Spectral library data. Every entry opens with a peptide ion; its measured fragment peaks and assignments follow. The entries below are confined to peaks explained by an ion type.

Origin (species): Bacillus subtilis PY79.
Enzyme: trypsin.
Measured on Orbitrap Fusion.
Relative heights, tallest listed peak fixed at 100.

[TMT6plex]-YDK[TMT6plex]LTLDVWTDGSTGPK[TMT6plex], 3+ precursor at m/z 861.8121
-----
(136.076,3) (imm(Y))
(159.092,6) (imm(W))
(230.170,30) (cleaved tag)
(376.276,12) (y1)
(393.234,1) (b1)
(473.330,12) (y2)
(508.262,9) (b2)
(530.351,12) (y3)
(631.399,6) (y4)
(645.380,1) (b7-H2O++)
(703.920,6) (b8++)
(718.431,3) (y5)
(775.455,11) (y6)
(865.522,6) (b3)
(890.480,5) (y7)
(950.610,6) (a4)
(973.518,1) (y8-H2O)
(978.607,5) (b4)
(991.529,7) (y8)
(1051.657,3) (a5)
(1061.641,3) (b5-H2O)
(1079.646,8) (b5)
(1164.743,2) (a6)
(1177.612,4) (y9)
(1192.739,5) (b6)
(1276.682,1) (y10)
(1307.762,100) (b7)
(1564.920,2) (a9)
(1592.913,2) (b9)
(1808.987,4) (b11)
(2076.173,2) (y15)
-----
How sure: 0.99

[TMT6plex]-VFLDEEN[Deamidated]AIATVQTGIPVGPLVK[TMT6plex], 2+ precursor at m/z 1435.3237
-----
(101.071,1) (imm(Q))
(120.081,3) (imm(F))
(155.082,3) (internal GP)
(169.134,6) (internal PV-CO)
(183.150,2) (internal IP-CO)
(185.129,2) (internal AI)
(197.129,3) (internal PV)
(201.124,2) (internal TV)
(211.144,1) (internal IP)
(228.135,2) (internal VQ)
(230.114,1) (internal QT)
(230.171,51) (cleaved tag)
(254.151,6) (internal PVG)
(268.166,7) (internal GIP)
(301.245,20) (a1)
(310.214,2) (internal IPV)
(329.240,39) (b1)
(367.235,4) (internal GIPV)
(376.277,44) (y1)
(448.313,7) (a2)
(464.288,9) (internal PVGPL)
(475.345,24) (y2)
(476.309,33) (b2)
(561.397,5) (a3)
(563.357,6) (internal PVGPLV)
(588.431,2) (y3)
(589.393,20) (b3)
(685.483,35) (y4)
(704.420,66) (b4)
(742.505,69) (y5)
(805.467,8) (a5)
(833.463,26) (b5)
(841.573,5) (y6)
(934.510,8) (a6)
(938.625,100) (y7)
(962.505,32) (b6)
(1051.713,2) (y8)
(1077.531,61) (b7)
(1108.724,3) (y9)
(1148.569,41) (b8)
(1233.653,3) (a9)
(1261.653,15) (b9)
(1332.693,6) (b10)
(1415.722,4) (b11-H2O)
(1532.809,3) (b12)
-----
How sure: 0.99